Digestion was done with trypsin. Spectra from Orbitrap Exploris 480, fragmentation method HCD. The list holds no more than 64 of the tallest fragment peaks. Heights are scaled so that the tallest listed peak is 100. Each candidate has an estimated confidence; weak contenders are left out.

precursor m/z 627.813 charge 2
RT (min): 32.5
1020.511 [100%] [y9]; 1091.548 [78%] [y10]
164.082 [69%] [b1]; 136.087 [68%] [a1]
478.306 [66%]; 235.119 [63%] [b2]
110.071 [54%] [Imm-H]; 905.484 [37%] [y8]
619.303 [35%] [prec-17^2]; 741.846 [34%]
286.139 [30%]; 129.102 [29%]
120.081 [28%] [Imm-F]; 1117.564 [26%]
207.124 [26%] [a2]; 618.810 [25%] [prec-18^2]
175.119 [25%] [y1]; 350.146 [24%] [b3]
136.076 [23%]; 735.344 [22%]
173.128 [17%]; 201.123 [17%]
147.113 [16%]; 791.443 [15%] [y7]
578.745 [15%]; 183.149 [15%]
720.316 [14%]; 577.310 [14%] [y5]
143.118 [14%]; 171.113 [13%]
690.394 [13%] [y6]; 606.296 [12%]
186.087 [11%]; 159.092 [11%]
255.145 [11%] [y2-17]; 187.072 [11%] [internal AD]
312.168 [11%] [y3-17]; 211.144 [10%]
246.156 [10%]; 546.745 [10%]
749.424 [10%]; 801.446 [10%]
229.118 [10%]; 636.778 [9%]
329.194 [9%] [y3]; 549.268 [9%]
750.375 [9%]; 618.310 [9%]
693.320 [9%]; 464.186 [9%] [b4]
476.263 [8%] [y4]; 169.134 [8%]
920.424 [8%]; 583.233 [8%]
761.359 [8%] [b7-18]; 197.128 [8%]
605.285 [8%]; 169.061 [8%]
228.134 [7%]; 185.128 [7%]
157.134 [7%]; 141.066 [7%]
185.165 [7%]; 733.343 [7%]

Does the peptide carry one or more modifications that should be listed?
Yes, the peptide has an acetaldehyde adduct on the N-terminus.

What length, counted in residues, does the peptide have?
The peptide has 11 residues.

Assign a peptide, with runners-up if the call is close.
[Delta:H(2)C(2)]-HADNTLTFGPR (prob. 90%)